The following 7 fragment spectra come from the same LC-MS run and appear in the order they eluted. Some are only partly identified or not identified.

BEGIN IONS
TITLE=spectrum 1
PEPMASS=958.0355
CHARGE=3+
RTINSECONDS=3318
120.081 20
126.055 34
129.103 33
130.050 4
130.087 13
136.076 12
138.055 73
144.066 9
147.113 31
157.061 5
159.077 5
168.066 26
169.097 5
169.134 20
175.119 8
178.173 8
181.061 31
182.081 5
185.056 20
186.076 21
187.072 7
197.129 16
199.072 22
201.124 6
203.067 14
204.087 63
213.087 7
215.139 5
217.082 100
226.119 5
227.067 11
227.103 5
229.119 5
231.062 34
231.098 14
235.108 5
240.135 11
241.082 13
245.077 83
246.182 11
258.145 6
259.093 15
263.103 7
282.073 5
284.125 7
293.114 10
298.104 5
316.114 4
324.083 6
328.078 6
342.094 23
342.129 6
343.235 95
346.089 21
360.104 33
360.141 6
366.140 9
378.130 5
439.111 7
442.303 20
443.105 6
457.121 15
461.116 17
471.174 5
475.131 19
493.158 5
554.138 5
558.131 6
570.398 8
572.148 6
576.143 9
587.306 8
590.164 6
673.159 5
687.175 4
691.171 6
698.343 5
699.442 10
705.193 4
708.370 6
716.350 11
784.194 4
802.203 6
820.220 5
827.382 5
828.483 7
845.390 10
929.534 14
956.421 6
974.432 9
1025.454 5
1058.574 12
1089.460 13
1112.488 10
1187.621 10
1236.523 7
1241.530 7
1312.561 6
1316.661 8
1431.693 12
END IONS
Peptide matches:
  DEDDEDDDDDDFDEEETEEKVPVK, secure, 99%
Molecular formula: C115H166N26O60; Monoisotopic mass: 2871.0738 Da; Precursor error: +3.8 ppm; Explained intensity: 46%; Cleavages seen: 15 of 23; From protein: Nucleophosmin (Npm1, Q61937); Residues: 169-192
Labelled peaks: imm(F) at 120.081 | y1-H2O+ at 129.103 | y1-NH3+ at 130.087 | y1+ at 147.113 | a2+ at 217.082 | b2-H2O+ at 227.067 | b2+ at 245.077 | y2+ at 246.182 | b3-H2O+ at 342.094 | internal EET-H2O at 342.129 | y3+ at 343.235 | internal DDD at 346.089 | b3+ at 360.104 | internal EET at 360.141 | internal DDF at 378.130 | y4+ at 442.303 | b4-H2O+ at 457.121 | internal DDDD at 461.116 | b4+ at 475.131 | internal DDDF at 493.158 | y5+ at 570.398 | y6+ at 699.442 | y12++ at 716.350 | y7+ at 828.483 | y8+ at 929.534 | y9+ at 1058.574 | y10+ at 1187.621 | y11+ at 1316.661 | y12+ at 1431.693

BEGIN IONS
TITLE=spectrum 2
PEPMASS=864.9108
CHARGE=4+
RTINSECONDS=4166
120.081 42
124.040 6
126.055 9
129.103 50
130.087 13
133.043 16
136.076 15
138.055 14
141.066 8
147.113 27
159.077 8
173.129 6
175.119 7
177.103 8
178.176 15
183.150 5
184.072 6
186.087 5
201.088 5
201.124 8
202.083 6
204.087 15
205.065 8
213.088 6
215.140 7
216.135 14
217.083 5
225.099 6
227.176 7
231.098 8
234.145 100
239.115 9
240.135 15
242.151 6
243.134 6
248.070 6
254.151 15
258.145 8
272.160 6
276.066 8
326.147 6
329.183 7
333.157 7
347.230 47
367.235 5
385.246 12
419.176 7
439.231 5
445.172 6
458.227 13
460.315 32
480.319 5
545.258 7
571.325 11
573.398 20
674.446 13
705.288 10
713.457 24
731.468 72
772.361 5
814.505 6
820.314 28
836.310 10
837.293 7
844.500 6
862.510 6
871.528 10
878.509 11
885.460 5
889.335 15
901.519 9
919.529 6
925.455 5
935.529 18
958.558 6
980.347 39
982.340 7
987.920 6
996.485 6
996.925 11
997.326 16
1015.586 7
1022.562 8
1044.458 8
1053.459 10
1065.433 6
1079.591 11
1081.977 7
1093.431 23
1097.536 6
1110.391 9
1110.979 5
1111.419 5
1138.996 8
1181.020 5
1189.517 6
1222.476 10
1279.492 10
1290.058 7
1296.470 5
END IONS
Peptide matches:
  KEAESC[+57.0215]DC[+57.0215]LQ[+0.9840]GFQLTHSLGGGTGSGM[+15.9949]GTLLISK, uncertain, 50%
  KEAESC[+57.0215]DC[+57.0215]LQ[+0.9840]GFQLTHSLGGGTGSGM[+15.9949]GTLLLSK, uncertain, 50%
Labelled peaks under the best match: imm(F) at 120.081 | y1-H2O+ at 129.103 | y1-NH3+ at 130.087 | imm(C(cam)) at 133.043 | internal GT-H2O at 141.066 | y1+ at 147.113 | internal GT at 159.077 | internal SL-CO at 173.129 | internal GSG-H2O at 184.072 | internal EA at 201.088 | internal SL at 201.124 | internal GSG at 202.083 | internal GM[+15.9949] at 205.065 | internal LT at 215.140 | y2-H2O+ at 216.135 | internal ES at 217.083 | internal HS at 225.099 | internal LL at 227.176 | y2+ at 234.145 | internal TH at 239.115 | b2-H2O+ at 240.135 | internal QL at 242.151 | internal LQ[+0.9840] at 243.134 | internal SC[+57.0215] at 248.070 | internal GTL-H2O at 254.151 | b2+ at 258.145 | internal GTL at 272.160 | internal C[+57.0215]D at 276.066 | internal THS at 326.147 | b3+ at 329.183 | internal GFQ at 333.157 | y3+ at 347.230 | internal GTLL at 385.246 | internal LTHS at 439.231 | b4+ at 458.227 | y4+ at 460.315 | b5+ at 545.258 | y5+ at 573.398 | y6+ at 674.446 | b6+ at 705.288 | y7-H2O+ at 713.457 | y7+ at 731.468 | y8-CH4SO+ at 814.505 | b7+ at 820.314 | y9-CH4SO+ at 871.528 | y8+ at 878.509 | y9+ at 935.529 | y10-CH4SO+ at 958.558 | b8+ at 980.347 | b17-H2O++ at 987.920 | b17++ at 996.925 | y11-CH4SO+ at 1015.586 | y10+ at 1022.562 | b18-H2O++ at 1044.458 | b18++ at 1053.459 | a9+ at 1065.433 | y11+ at 1079.591 | b19++ at 1081.977 | b9+ at 1093.431 | b21++ at 1138.996 | b22-NH3++ at 1181.020 | b22++ at 1189.517 | b10+ at 1222.476 | b11+ at 1279.492 | b25++ at 1290.058

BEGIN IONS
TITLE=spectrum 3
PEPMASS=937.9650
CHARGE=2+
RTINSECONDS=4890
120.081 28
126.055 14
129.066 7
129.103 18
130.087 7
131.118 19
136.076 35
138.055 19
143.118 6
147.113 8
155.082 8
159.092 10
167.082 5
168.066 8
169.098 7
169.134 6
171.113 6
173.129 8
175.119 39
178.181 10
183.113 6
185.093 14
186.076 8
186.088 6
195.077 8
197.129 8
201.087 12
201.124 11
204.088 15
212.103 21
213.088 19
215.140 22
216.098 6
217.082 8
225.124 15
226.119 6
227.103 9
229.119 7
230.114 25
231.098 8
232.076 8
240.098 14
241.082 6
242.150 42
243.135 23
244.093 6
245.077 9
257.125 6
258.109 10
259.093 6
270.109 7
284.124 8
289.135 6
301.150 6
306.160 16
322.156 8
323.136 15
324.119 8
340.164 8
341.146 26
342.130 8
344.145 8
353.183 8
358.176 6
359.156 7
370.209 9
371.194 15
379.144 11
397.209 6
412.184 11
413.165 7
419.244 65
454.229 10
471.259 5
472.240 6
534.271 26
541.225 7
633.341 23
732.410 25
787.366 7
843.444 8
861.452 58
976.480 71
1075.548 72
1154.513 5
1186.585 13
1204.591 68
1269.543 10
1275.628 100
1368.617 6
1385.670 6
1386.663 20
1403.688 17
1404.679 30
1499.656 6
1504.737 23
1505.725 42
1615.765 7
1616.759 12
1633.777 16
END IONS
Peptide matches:
  LQQ[+0.9840]TQAQ[+0.9840]VDEVVDIMR, probable, 95%
Molecular formula: C78H131N21O30S; Monoisotopic mass: 1873.9091 Da; Precursor error: +3.4 ppm; Explained intensity: 60%; Cleavages seen: 14 of 15
Labelled peaks: y1+ at 175.119 | internal AQ[+0.9840] at 201.087 | internal Q[+0.9840]V-CO at 201.124 | internal TQ-H2O at 212.103 | internal Q[+0.9840]T-H2O at 213.088 | internal DE-CO at 217.082 | b2-NH3+ at 225.124 | internal Q[+0.9840]V at 229.119 | internal TQ at 230.114 | internal Q[+0.9840]T at 231.098 | b2+ at 242.150 | internal DE at 245.077 | internal QQ[+0.9840] at 258.109 | y2-NH3+ at 289.135 | internal TQA at 301.150 | y2+ at 306.160 | internal QQ[+0.9840]T-H2O at 341.146 | internal Q[+0.9840]VD at 344.145 | b3-H2O+ at 353.183 | internal QQ[+0.9840]T at 359.156 | b3+ at 371.194 | y3+ at 419.244 | b4-H2O+ at 454.229 | b4+ at 472.240 | y4+ at 534.271 | y5+ at 633.341 | y6+ at 732.410 | y7-H2O+ at 843.444 | y7+ at 861.452 | y8+ at 976.480 | y9+ at 1075.548 | y10-H2O+ at 1186.585 | y10+ at 1204.591 | y11+ at 1275.628 | y12-H2O+ at 1385.670 | y12-NH3+ at 1386.663 | y12+ at 1403.688 | y13+ at 1504.737 | y14-H2O+ at 1615.765 | y14-NH3+ at 1616.759 | y14+ at 1633.777

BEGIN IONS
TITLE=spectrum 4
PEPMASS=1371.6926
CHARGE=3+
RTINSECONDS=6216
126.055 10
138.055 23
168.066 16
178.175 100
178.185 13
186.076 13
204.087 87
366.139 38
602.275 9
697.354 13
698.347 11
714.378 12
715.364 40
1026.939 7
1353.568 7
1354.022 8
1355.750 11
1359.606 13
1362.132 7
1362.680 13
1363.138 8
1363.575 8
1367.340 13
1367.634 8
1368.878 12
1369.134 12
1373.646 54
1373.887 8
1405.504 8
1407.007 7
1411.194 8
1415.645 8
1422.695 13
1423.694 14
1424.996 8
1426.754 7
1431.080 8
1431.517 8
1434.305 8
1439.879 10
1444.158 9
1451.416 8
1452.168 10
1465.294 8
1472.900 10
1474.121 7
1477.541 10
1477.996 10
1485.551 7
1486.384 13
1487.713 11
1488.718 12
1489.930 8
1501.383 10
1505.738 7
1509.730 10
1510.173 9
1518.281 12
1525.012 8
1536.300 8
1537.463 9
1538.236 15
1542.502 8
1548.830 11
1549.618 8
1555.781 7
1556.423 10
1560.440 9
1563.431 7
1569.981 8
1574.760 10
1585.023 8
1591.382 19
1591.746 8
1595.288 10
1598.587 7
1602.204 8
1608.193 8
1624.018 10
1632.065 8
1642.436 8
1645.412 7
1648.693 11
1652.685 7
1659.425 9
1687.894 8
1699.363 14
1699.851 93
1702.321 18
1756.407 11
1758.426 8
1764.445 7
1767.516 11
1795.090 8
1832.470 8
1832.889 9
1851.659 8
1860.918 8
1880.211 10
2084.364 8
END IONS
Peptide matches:
  N[+0.9840]GSITQIPILTMPNDDITHPIPDLTGYITEGQIYVDR[+0.9840], uncertain, 45%
Labelled peaks: b6+ at 602.275 | b7-H2O+ at 697.354 | b7+ at 715.364 | y26++ at 1487.713 | y27++ at 1538.236 | y30++ at 1699.851 | y31++ at 1756.407

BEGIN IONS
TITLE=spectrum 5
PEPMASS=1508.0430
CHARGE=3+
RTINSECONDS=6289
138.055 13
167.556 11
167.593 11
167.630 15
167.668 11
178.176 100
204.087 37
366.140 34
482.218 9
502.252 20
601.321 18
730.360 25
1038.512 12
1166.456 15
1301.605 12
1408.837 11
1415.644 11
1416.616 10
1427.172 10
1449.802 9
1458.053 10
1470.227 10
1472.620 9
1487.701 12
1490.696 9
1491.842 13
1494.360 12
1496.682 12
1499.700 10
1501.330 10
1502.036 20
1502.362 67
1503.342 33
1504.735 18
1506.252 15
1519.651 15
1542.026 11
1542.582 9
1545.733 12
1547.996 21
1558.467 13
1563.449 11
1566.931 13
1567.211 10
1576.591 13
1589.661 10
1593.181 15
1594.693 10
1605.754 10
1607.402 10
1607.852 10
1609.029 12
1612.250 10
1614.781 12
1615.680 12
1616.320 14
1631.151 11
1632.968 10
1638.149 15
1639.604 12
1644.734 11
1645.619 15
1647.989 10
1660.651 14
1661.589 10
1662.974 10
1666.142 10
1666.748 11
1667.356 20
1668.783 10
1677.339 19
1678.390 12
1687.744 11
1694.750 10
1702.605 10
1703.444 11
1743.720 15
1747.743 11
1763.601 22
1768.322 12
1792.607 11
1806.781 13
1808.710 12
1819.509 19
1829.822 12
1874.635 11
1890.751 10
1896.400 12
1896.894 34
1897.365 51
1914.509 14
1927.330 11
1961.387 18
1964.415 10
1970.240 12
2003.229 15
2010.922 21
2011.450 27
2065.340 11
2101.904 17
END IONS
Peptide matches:
  VSDTVVEPYNATLSVHQ[+0.9840]LVENTDETYSIDN[+0.9840]EALYDIC[+57.0215]FR, outside chance, 25%
  VSDTVVEPYNATLSVHQLVEN[+0.9840]TDETYSIDN[+0.9840]EALYDIC[+57.0215]FR, outside chance, 20%
Labelled peaks under the best match: y3+ at 482.218 | b5+ at 502.252 | b6+ at 601.321 | b7+ at 730.360 | y10+ at 1301.605 | y11+ at 1416.616 | p-H2O+++ at 1502.036 | p-NH3+++ at 1502.362 | y26++ at 1567.211 | b30++ at 1668.783 | y32++ at 1896.894 | y33++ at 1961.387 | b35++ at 1964.415 | y34++ at 2010.922

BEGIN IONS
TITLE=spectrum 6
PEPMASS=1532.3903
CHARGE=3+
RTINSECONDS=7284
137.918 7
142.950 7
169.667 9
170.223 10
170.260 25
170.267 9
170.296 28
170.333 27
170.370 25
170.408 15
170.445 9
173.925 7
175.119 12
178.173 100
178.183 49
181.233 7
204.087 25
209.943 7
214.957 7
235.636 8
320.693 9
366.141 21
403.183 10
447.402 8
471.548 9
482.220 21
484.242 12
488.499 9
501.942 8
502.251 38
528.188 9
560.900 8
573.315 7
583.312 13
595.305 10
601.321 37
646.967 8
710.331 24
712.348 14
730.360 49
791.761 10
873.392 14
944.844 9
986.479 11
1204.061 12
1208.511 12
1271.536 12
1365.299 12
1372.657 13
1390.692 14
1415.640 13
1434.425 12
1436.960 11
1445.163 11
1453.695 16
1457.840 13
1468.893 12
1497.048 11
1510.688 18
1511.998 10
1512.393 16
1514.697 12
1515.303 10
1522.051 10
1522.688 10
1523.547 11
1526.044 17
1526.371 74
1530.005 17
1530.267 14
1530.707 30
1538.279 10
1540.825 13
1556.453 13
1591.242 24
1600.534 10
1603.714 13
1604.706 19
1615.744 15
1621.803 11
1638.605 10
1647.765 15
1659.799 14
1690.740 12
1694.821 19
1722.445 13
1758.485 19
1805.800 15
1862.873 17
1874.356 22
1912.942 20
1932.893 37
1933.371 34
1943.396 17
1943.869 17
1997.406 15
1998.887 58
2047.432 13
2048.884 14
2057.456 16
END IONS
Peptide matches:
  VSDTVVEPYNAVLSIHQLIENTDAC[+47.9847]FC[+57.0215]IDNEALYDIC[+57.0215]FR, outside chance, 30%
Labelled peaks: y1+ at 175.119 | b4+ at 403.183 | y3+ at 482.220 | b5-H2O+ at 484.242 | b5+ at 502.251 | b6-H2O+ at 583.312 | y4+ at 595.305 | b6+ at 601.321 | y5+ at 710.331 | b7-H2O+ at 712.348 | b7+ at 730.360 | y6+ at 873.392 | y7+ at 986.479 | y11+ at 1415.640 | y12-H2O+ at 1510.688 | p-H2O+++ at 1526.371 | y26++ at 1604.706 | y32++ at 1933.371 | b34++ at 1943.396 | y34++ at 2047.432 | b36++ at 2057.456

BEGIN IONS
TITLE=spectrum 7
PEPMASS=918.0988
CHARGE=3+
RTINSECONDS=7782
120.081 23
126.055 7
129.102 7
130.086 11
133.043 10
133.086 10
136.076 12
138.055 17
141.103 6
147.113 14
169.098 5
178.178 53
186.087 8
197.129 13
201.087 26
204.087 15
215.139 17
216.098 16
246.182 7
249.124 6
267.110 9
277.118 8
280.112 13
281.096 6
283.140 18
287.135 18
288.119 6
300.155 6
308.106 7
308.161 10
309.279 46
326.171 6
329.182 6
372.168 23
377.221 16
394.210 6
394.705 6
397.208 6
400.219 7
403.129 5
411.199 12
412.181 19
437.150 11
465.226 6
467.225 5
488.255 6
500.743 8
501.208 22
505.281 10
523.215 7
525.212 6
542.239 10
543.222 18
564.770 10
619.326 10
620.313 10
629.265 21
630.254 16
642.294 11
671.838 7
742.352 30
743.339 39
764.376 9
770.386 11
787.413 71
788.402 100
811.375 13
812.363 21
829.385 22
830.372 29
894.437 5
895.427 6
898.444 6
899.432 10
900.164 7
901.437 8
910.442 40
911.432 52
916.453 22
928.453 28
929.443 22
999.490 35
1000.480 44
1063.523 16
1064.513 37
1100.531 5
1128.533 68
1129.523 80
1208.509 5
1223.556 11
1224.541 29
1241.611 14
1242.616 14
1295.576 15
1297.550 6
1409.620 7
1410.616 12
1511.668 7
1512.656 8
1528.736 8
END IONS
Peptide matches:
  AYHEQLSVAEITN[+0.9840]AC[+57.0215]FEPANQMVK picked at isotope +1, uncertain, 60%
  AYHEQLSVAEITN[+0.9840]AC[+57.0215]FEPAN[+0.9840]QMVK, outside chance, 5%
Labelled peaks under the best match: imm(F) at 120.081 | y1-H2O+ at 129.102 | y1-NH3+ at 130.086 | imm(C(cam)) at 133.043 | imm(Y) at 136.076 | internal PA-CO at 141.103 | y1+ at 147.113 | internal PA at 169.098 | internal AN at 186.087 | internal IT-H2O at 197.129 | internal AE at 201.087 | internal IT at 215.139 | y2+ at 246.182 | internal FE-CO at 249.124 | internal HE at 267.110 | internal FE at 277.118 | internal C[+57.0215]F-CO at 280.112 | internal PAN at 283.140 | internal TN[+0.9840]A at 288.119 | internal VAE at 300.155 | internal C[+57.0215]F at 308.106 | internal QLS at 329.182 | b3+ at 372.168 | y3+ at 377.221 | y7++ at 394.210 | internal PANQ at 411.199 | internal EPAN at 412.181 | internal C[+57.0215]FE at 437.150 | y4-NH3+ at 488.255 | b4+ at 501.208 | y4+ at 505.281 | internal PANQM at 542.239 | b10++ at 564.770 | y5+ at 619.326 | b5+ at 629.265 | b12++ at 671.838 | b6+ at 742.352 | y7-NH3+ at 770.386 | y7+ at 787.413 | b7-H2O+ at 811.375 | b7+ at 829.385 | y8-H2O+ at 898.444 | y8-NH3+ at 899.432 | b8-H2O+ at 910.442 | b8-NH3+ at 911.432 | y8+ at 916.453 | b8+ at 928.453 | b9+ at 999.490 | y9+ at 1063.523 | a10+ at 1100.531 | b10+ at 1128.533 | y10+ at 1223.556 | b11+ at 1241.611 | b11+ isotope at 1242.616 | y12+ at 1409.620 | y12+ isotope at 1410.616 | b14+ at 1528.736

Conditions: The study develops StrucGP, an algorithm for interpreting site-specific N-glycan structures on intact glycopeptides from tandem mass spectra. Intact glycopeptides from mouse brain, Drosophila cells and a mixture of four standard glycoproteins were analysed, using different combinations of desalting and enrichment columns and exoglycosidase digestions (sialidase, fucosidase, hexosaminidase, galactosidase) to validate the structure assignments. Recorded for this sample: organism: Mus musculus; material: brain; treatment: sialidase. The enzyme used for digestion was trypsin. Spectra from Orbitrap Fusion Lumos, fragmentation method HCD.